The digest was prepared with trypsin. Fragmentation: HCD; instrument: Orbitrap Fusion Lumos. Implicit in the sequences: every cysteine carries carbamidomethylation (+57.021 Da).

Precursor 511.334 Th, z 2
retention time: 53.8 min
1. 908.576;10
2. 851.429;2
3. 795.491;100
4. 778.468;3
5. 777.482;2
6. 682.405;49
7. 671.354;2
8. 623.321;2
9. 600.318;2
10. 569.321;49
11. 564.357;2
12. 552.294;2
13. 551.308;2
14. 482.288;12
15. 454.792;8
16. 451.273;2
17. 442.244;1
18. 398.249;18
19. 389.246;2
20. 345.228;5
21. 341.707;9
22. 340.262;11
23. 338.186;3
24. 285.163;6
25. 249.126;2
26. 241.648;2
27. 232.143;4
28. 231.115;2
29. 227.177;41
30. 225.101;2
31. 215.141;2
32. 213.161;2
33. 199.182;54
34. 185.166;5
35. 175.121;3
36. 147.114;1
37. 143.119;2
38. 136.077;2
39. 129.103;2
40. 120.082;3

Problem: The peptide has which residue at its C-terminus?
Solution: Arginine, R.

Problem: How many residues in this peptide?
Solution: 9 amino acid residues.

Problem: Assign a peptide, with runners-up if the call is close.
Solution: IILLSHLGR - secure, 98%

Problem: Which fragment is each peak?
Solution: 175.121 [y1] | 232.143 [y2] | 345.228 [y3] | 482.288 [y4] | 241.648 [y4++] | 569.321 [y5] | 285.163 [y5++] | 682.405 [y6] | 341.707 [y6++] | 795.491 [y7] | 398.249 [y7++] | 908.576 [y8] | 454.792 [y8++] | 227.177 [b2] | 340.262 [b3] | 551.308 [y5-H2O] | 552.294 [y5-NH3] | 777.482 [y7-H2O] | 778.468 [y7-NH3] | 389.246 [y7-H2O++] | 199.182 [a2] | 225.101 [int. SH] | 338.186 [int. LSH] | 451.273 [int. LLSH]

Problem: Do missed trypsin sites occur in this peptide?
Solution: No, none.

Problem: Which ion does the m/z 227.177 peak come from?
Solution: For m/z 227.177, the assignment is b2: the first 2 residues (II), charge 1+.